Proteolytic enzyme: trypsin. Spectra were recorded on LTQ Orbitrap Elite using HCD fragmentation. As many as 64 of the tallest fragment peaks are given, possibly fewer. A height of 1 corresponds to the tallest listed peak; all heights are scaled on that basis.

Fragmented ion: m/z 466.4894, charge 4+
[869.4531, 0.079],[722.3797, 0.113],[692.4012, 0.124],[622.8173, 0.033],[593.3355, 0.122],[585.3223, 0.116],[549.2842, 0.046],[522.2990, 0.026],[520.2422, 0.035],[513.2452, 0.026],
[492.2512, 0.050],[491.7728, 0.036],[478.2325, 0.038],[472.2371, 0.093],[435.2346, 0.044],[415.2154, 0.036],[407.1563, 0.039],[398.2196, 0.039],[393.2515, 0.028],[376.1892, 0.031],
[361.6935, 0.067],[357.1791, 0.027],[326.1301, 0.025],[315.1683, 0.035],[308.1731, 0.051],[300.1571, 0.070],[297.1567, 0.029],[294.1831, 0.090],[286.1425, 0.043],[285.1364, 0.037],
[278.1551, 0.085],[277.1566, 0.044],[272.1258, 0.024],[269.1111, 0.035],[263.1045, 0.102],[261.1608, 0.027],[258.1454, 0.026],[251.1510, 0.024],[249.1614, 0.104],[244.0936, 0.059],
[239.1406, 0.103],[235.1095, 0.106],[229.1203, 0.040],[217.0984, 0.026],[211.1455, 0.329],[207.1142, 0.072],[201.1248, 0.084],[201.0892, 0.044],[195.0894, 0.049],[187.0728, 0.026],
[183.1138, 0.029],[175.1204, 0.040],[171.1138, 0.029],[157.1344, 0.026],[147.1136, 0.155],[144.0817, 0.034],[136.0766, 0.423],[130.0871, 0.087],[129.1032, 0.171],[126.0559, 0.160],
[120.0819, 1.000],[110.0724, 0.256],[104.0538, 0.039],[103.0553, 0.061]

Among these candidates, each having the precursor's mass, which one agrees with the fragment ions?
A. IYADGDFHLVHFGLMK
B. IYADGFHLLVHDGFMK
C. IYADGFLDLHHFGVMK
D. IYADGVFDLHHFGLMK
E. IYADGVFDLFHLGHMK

E = IYADGVFDLFHLGHMK.

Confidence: 99%
Identified fragments: 104.0538 = imm. M, 110.0724 = imm. H, 120.0819 = imm. F, 129.1032 = y1-H2O+, 130.0871 = y1-NH3+, 136.0766 = imm. Y, 147.1136 = y1+, 171.1138 = int(LG), 187.0728 = int(AD), 195.0894 = int(GH), 201.1248 = int(DL-CO), 207.1142 = int(YA-CO), 229.1203 = int(DL), 235.1095 = int(YA), 244.0936 = int(ADG), 249.1614 = a2+, 251.1510 = int(HL), 261.1608 = int(LF), 263.1045 = int(FD), 269.1111 = int(HM), 272.1258 = int(DGV), 277.1566 = b2+, 278.1551 = y2+, 285.1364 = int(FH), 308.1731 = int(HLG), 326.1301 = int(GHM), 361.6935 = y6++, 376.1892 = int(FDL), 398.2196 = int(LFH), 407.1563 = int(YADG), 415.2154 = y3+, 435.2346 = y7++, 472.2371 = y4+, 491.7728 = y8++, 492.2512 = a5+, 513.2452 = int(DLFH), 520.2422 = b5+, 549.2842 = y9++, 585.3223 = y5+, 622.8173 = y10++, 722.3797 = y6+, 869.4531 = y7+